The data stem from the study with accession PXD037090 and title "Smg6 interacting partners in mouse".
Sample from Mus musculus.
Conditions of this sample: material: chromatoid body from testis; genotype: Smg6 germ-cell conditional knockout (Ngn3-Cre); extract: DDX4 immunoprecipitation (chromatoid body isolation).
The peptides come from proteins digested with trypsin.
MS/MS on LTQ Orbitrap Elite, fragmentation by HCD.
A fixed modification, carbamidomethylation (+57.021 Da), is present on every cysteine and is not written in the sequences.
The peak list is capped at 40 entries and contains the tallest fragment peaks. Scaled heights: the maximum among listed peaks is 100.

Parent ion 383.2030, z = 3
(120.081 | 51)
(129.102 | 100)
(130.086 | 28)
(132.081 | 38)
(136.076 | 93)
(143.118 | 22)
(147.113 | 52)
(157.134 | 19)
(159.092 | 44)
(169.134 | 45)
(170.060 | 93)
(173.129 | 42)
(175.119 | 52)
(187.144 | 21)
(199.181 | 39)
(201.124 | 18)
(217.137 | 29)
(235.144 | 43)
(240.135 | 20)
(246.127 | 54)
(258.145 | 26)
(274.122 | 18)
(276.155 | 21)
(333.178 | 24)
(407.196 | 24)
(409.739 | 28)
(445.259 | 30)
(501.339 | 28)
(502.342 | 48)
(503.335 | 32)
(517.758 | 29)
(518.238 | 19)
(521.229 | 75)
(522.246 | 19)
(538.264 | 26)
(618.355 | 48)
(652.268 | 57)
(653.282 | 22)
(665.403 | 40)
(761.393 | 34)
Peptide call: LCLNWKGEK
How sure: 0.99
Calculated monoisotopic mass: 1146.5856 Da | Backbone bonds with an ion: 6 of 8 | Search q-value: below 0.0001 | Protein match: THO complex subunit 5 homolog (Thoc5, Q8BKT7) | Residues the ladder does not order: N4-K6
Peaks accounted for: 129.102 -> y1-H2O | 130.086 -> y1-NH3 | 147.113 -> y1 | 159.092 -> imm(W) | 246.127 -> a2 | 258.145 -> y2-H2O | 274.122 -> b2 | 276.155 -> y2 | 333.178 -> y3 | 517.758 -> y8^2 | 761.393 -> y6